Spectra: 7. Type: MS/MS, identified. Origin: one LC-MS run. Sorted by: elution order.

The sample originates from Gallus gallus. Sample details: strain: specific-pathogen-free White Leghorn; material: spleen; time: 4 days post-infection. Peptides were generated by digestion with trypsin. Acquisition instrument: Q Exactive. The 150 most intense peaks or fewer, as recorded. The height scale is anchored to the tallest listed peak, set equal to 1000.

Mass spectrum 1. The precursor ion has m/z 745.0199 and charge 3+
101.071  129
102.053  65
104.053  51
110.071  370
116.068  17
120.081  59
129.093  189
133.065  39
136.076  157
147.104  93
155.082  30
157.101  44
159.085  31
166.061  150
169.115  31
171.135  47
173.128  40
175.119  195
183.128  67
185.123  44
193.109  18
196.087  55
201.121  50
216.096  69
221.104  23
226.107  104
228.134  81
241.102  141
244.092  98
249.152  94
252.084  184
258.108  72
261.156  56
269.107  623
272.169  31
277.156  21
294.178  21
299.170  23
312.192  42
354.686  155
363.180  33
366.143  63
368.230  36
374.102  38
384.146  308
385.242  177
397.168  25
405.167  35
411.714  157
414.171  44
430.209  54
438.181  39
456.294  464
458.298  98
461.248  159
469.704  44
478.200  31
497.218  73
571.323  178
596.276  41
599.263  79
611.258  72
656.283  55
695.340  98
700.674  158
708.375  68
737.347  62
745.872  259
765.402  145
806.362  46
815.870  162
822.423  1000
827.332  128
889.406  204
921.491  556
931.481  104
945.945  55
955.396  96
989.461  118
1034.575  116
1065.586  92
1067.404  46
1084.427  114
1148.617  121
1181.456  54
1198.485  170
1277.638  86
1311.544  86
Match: MHDLNTDQENLVGGHDAPIR at M+1
Match probability: 99%
Other candidates: nothing close
Monoisotopic mass: 2231.0389 Da
Precursor neutral mass: 2232.038 Da (M+1 peak)
Peak labels: 175.119 y(1); 456.294 y(4); 571.323 y(5); 708.375 y(6); 765.402 y(7); 822.423 y(8); 411.714 y(8)++; 921.491 y(9); 461.248 y(9)++; 1034.575 y(10); 1148.617 y(11); 269.107 b(2); 497.218 b(4); 611.258 b(5); 827.332 b(7); 414.171 b(7)++; 955.396 b(8); 478.200 b(8)++; 1084.427 b(9); 1198.485 b(10); 656.283 b(11)++; 368.230 y(3)-NH3; 277.156 y(5)-H2O++; 405.167 b(7)-H2O++; 1067.404 b(9)-NH3; 1181.456 b(10)-NH3; 216.096 int NT; 228.134 int LN; 244.092 int DQ; 258.108 int QE; 101.071 immonium Q; 104.053 immonium M; 110.071 immonium H

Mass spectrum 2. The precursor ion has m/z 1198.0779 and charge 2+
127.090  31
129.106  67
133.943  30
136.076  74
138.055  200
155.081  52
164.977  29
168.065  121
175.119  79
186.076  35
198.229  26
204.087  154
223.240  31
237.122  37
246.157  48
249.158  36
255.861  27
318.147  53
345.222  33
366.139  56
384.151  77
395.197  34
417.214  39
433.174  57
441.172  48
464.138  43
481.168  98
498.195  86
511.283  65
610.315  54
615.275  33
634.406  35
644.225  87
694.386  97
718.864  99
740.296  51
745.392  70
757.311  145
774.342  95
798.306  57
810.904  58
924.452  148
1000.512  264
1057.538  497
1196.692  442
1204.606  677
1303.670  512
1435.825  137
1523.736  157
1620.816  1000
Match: IYGPDNNPGYVFGPSANTGQVAR at M+1
Match probability: 90%
Other candidates: nothing close
Monoisotopic mass: 2393.1400 Da
Precursor neutral mass: 2394.141 Da (M+1 peak)
Peak labels: 175.119 y(1); 246.157 y(2); 345.222 y(3); 745.392 y(7); 1000.512 y(10); 1057.538 y(11); 1204.606 y(12); 1303.670 y(13); 1523.736 y(15); 1620.816 y(16); 810.904 y(16)++; 774.342 b(7); 757.311 b(7)-NH3; 249.158 a(2); 155.081 int GP; 318.147 int YGP; 384.151 int GPDN; 417.214 int PGYV; 441.172 int PDNN; 136.076 immonium Y

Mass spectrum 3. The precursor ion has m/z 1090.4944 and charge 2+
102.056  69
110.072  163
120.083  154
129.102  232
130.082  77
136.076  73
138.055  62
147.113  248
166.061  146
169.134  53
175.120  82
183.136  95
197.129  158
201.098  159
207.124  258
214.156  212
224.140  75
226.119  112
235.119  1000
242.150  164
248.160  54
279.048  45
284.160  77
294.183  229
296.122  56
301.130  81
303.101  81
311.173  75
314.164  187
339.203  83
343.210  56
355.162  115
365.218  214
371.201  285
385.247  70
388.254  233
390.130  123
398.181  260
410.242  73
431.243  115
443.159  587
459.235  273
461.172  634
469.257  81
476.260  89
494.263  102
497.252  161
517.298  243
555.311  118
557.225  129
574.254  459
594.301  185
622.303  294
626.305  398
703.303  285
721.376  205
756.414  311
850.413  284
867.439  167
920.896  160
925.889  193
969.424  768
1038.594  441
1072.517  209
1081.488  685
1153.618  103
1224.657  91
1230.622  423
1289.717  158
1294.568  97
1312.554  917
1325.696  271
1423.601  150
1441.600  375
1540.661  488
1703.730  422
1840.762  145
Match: QLPHYVEPSNEELC(+45.99)EAFK at M+1
Match probability: 99%
Other candidates: nothing close
Monoisotopic mass: 2177.9762 Da
Precursor neutral mass: 2178.974 Da (M+1 peak)
Peak labels: 147.113 y(1); 294.183 y(2); 365.218 y(3); 494.263 y(4); 1312.554 y(11); 1441.600 y(12); 1540.661 y(13); 1703.730 y(14); 920.896 y(15)++; 969.424 y(16)++; 242.150 b(2); 339.203 b(3); 476.260 b(4); 867.439 b(7); 129.102 y(1)-H2O; 1423.601 y(12)-H2O; 224.140 b(2)-H2O; 459.235 b(4)-NH3; 622.303 b(5)-NH3; 721.376 b(6)-NH3; 850.413 b(7)-NH3; 214.156 a(2); 1081.488 parent-NH3++; 207.124 int PH-CO; 235.119 int PH; 279.048 int C(+45.99)E; 301.130 int HY; 398.181 int PHY; 497.252 int PHYV; 102.056 immonium E; 110.072 immonium H; 120.083 immonium F; 136.076 immonium Y

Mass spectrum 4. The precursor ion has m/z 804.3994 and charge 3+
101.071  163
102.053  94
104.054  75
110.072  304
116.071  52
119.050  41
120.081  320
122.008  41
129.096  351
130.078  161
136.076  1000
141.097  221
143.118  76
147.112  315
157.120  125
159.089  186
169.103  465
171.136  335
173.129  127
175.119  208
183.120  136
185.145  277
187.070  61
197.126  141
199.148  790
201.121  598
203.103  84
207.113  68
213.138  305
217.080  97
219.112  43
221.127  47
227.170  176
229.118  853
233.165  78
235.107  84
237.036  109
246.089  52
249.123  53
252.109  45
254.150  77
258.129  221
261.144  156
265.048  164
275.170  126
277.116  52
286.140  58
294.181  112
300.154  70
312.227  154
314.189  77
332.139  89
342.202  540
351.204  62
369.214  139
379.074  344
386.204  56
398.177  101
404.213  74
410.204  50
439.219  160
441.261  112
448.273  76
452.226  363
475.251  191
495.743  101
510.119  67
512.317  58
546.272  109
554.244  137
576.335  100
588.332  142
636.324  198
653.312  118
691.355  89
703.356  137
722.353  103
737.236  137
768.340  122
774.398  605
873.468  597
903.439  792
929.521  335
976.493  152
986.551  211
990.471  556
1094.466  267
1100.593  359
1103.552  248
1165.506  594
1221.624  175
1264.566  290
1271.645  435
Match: LLSSAFEEVYPALSPDDQTSLK at M+1
Match probability: 90%
Other candidates: nothing close
Monoisotopic mass: 2409.1951 Da
Protein match: Importin-5 (IPO5, A0A8V0XP15)
Organism: Gallus gallus
Precursor neutral mass: 2410.176 Da (M+1 peak)
Peak labels: 147.112 y(1); 448.273 y(4); 576.335 y(5); 691.355 y(6); 903.439 y(8); 452.226 y(8)++; 990.471 y(9); 495.743 y(9)++; 1103.552 y(10); 1271.645 y(12); 636.324 y(12)++; 227.170 b(2); 976.493 b(9); 369.214 int PALS; 101.071 immonium Q; 102.053 immonium E; 120.081 immonium F; 136.076 immonium Y

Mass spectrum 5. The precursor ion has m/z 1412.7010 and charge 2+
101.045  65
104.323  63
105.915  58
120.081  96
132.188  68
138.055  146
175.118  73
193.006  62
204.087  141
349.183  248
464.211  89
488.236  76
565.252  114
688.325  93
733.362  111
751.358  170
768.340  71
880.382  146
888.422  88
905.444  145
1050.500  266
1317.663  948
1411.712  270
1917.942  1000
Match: TSGELFAQAPVEQFPGIAVESVTDSSR at M+2
Match probability: 90%
Other candidates: nothing close
Monoisotopic mass: 2821.3770 Da
Precursor neutral mass: 2823.387 Da (M+2 peak)
Peak labels: 175.118 y(1); 349.183 y(3); 464.211 y(4); 565.252 y(5); 751.358 y(7); 880.382 y(8); 1050.500 y(10); 1317.663 y(13); 1917.942 y(18); 488.236 b(5); 905.444 b(9); 733.362 y(7)-H2O; 688.325 b(7)-H2O; 888.422 b(9)-NH3; 120.081 immonium F

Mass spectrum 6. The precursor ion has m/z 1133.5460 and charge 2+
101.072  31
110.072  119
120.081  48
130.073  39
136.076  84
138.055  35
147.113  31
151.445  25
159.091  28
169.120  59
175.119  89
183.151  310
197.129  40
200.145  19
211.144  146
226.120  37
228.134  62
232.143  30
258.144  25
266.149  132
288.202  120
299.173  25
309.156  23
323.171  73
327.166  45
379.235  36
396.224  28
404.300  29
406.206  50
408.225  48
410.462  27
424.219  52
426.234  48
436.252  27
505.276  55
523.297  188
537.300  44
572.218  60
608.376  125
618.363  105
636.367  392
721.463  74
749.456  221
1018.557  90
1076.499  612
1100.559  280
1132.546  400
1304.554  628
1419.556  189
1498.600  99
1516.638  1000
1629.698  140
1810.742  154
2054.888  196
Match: LPPAGTVLPN(+0.98)GYPC(+45.99)YLSGWGR at M+1
Match probability: 85%
Other candidates: nothing close
Monoisotopic mass: 2264.0758 Da
Protein match: Chymotrypsin like elastase 3B (CELA3B, A0A8V0YWP8)
Organism: Gallus gallus
Precursor neutral mass: 2265.077 Da (M+1 peak)
Peak labels: 175.119 y(1); 232.143 y(2); 1304.554 y(11); 1419.556 y(12); 1516.638 y(13); 1629.698 y(14); 1076.499 y(20)++; 211.144 b(2); 379.235 b(4); 436.252 b(5); 537.300 b(6); 636.367 b(7); 749.456 b(8); 1018.557 b(11); 1498.600 y(13)-H2O; 618.363 b(7)-H2O; 183.151 a(2); 608.376 a(7); 721.463 a(8); 226.120 int PAG; 258.144 int GTV; 266.149 int PPA; 323.171 int PPAG; 327.166 int PAGT; 424.219 int PPAGT; 426.234 int PAGTV; 136.076 immonium Y; 159.091 immonium W

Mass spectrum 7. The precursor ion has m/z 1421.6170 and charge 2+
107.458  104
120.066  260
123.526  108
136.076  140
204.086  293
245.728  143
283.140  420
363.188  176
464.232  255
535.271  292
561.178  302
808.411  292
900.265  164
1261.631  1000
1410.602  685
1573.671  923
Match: LGYSPGQC(+45.99)EWVYC(+45.99)PGDAISSVATSEK at M+3
Match probability: 90%
Other candidates: nothing close
Monoisotopic mass: 2838.2009 Da
Protein match: peptidylprolyl isomerase (PPWD1, F1NAJ2)
Organism: Gallus gallus
Precursor neutral mass: 2841.219 Da (M+3 peak)
Peak labels: 363.188 y(3); 464.232 y(4); 535.271 y(5); 808.411 y(8); 1261.631 y(13); 1410.602 y(14); 1573.671 y(15); 283.140 int PGQ; 561.178 int PGQC(+45.99)E; 136.076 immonium Y